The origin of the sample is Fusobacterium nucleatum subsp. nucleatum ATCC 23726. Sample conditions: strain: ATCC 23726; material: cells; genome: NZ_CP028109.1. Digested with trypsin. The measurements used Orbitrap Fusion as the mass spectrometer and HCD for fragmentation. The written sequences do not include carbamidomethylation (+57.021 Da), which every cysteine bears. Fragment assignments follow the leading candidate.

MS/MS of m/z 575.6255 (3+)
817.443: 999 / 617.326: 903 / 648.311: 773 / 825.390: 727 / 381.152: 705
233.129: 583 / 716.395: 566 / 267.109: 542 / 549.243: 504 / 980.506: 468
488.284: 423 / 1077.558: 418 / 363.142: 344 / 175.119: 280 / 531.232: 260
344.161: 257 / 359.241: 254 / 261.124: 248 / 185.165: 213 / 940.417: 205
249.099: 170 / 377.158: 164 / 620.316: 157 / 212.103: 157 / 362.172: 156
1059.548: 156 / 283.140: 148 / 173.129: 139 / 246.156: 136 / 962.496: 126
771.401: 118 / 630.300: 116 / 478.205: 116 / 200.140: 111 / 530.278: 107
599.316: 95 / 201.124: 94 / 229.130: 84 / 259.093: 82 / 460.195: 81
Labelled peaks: 817.44 y_7; 617.33 y_5; 648.31 b_6; 381.15 b_3; 233.13 internal PY-CO; 716.40 y_6; 267.11 b_2; 549.24 b_5; 980.51 y_8; 488.28 y_4; 1077.56 y_9; 363.14 b_3-H2O; 175.12 y_1; 531.23 b_5-H2O; 344.16 internal PYT-H2O; 359.24 y_3; 261.12 internal PY; 249.10 b_2-H2O; 620.32 a_6; 212.10 internal NP; 362.17 internal PYT; 1059.55 y_9-H2O; 283.14 internal NPA; 173.13 internal TV-CO; 246.16 y_2; 962.50 y_8-H2O; 630.30 b_6-H2O; 478.21 b_4; 530.28 y_9-H2O++; 599.32 y_5-H2O; 201.12 internal TV; 229.13 y_2-NH3; 259.09 internal EE; 460.20 b_4-H2O
Sequence: EHNPAVPYTVEEIAR
P(correct): 99%
Lower-ranked matches: none in contention
Mods: none; Molecular formula: C76H117N21O25; Calculated mass: 1723.8529 Da; Mass error: +1.0 ppm; Matched intensity: 87%; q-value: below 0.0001; Protein: 3-keto-5-aminohexanoate cleavage enzyme (kce, Q8RHX2); Protein's organism: Fusobacterium nucleatum; Measured neutral mass: 1723.855 Da; Stretches of unproven order: E1-H2